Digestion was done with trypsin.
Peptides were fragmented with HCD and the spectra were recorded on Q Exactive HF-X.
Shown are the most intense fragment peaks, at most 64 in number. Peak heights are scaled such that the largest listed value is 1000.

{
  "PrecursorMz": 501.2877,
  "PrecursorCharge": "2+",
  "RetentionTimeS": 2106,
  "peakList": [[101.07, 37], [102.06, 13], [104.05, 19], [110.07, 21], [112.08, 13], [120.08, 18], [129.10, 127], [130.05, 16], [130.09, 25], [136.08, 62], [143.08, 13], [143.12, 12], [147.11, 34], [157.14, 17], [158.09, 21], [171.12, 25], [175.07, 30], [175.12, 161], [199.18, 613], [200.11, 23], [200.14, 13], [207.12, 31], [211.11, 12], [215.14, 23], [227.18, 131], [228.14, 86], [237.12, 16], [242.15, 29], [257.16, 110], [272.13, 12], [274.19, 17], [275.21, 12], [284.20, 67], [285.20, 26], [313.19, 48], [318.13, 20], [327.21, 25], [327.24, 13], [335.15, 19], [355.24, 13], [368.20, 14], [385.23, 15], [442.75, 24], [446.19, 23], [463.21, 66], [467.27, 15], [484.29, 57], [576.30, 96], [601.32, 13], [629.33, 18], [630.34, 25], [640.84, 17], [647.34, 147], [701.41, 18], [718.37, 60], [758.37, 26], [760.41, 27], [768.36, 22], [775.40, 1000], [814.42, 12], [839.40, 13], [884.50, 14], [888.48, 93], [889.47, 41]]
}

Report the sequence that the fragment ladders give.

Charge 2+ and m/z 501.2877 put the neutral mass of the precursor at 1000.561 Da.

y ladder from the C-terminus, baseline water + proton = 19.018:
y1 175.12: +156.10 = R
y2 335.15: +160.03 = C(+57.02)
y3 463.21: +128.06 = Q
y4 576.30: +113.09 = L/I
y5 647.34: +71.04 = A
y6 718.37: +71.03 = A
y7 775.40: +57.03 = G
y8 888.48: +113.08 = L/I
Between the last y ion and the whole peptide (MH+): 113.09 = L/I

b fragments, read from the N-terminus, starting with one proton (1.007):
b2 227.18: +226.17 = a gap consistent with L/I + L/I
b3 284.20: +57.02 = G
b4 355.24: +71.04 = A

Match = IIGAAIQC[+57.0215]R, mass (calc.) = 1000.549 Da. These steps cannot tell L from I.

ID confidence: 99%
Fragment ions:
175.12	y1
335.15	y2
463.21	y3
576.30	y4
647.34	y5
718.37	y6
775.40	y7
888.48	y8
227.18	b2
284.20	b3
355.24	b4
158.09	y1-17
318.13	y2-17
446.19	y3-17
758.37	y7-17
199.18	a2
327.24	a4
143.08	internal AA
143.12	internal IG-28
171.12	internal IG
200.11	internal GAA
242.15	internal IQ
313.19	internal AIQ
101.07	imm(Q)